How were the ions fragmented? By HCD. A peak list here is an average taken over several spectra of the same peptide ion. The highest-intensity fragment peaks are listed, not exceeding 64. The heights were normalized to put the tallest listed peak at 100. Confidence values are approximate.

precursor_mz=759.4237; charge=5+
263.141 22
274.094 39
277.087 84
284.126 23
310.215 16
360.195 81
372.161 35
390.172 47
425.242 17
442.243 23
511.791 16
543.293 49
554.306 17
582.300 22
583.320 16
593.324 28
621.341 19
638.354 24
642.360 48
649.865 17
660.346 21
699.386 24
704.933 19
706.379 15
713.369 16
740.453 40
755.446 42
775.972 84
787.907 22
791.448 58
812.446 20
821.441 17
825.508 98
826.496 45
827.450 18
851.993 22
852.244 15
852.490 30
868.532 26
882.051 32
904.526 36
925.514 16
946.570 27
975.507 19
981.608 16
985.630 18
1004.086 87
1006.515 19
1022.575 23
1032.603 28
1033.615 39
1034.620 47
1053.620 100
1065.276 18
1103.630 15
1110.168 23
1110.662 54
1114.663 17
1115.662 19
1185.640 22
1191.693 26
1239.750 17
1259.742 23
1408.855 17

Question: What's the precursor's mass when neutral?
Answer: The calculation (m/z − 1.00728) × 5 returns 3792.082 Da.

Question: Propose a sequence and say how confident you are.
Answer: EM[+15.9949]LPIVDKPMIQYIVDEIVAAGIKEILLVTHASK - 99%

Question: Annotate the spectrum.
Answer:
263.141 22 ?
274.094 39 ?
277.087 84 b2
284.126 23 ?
310.215 16 internal-PIV
360.195 81 ?
372.161 35 b3-18
390.172 47 b3
425.242 17 internal-PIVD
442.243 23 y4
511.791 16 ?
543.293 49 y5
554.306 17 ?
582.300 22 b5-18
583.320 16 ?
593.324 28 ?
621.341 19 ?
638.354 24 ?
642.360 48 y6
649.865 17 ?
660.346 21 ?
699.386 24 b6
704.933 19 y13^2
706.379 15 b12^2
713.369 16 ?
740.453 40 y14^2
755.446 42 y7
775.972 84 y15^2
787.907 22 b13^2
791.448 58 ?
812.446 20 ?
821.441 17 ?
825.508 98 y16^2
826.496 45 ?
827.450 18 ?
851.993 22 ?
852.244 15 ?
852.490 30 ?
868.532 26 y8
882.051 32 y17^2
904.526 36 ?
925.514 16 ?
946.570 27 y18^2
975.507 19 ?
981.608 16 y9
985.630 18 ?
1004.086 87 y19^2
1006.515 19 ?
1022.575 23 ?
1032.603 28 ?
1033.615 39 ?
1034.620 47 ?
1053.620 100 y20^2
1065.276 18 y29^3
1103.630 15 ?
1110.168 23 y21^2
1110.662 54 y10
1114.663 17 ?
1115.662 19 ?
1185.640 22 ?
1191.693 26 y22^2
1239.750 17 ?
1259.742 23 ?
1408.855 17 y13

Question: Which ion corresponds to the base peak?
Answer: The ion y20^2 accounts for m/z 1053.620: the last 20 residues (VDEIVAAGIKEILLVTHASK), charge 2+.

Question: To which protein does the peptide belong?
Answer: UTP--glucose-1-phosphate uridylyltransferase (galF, P0AAB6), residues 27 to 60.

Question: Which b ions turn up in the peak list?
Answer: b2, b3, b6, b12 and b13.

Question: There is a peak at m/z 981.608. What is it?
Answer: m/z 981.608, ion y9, the last 9 residues (ILLVTHASK), charge 1+.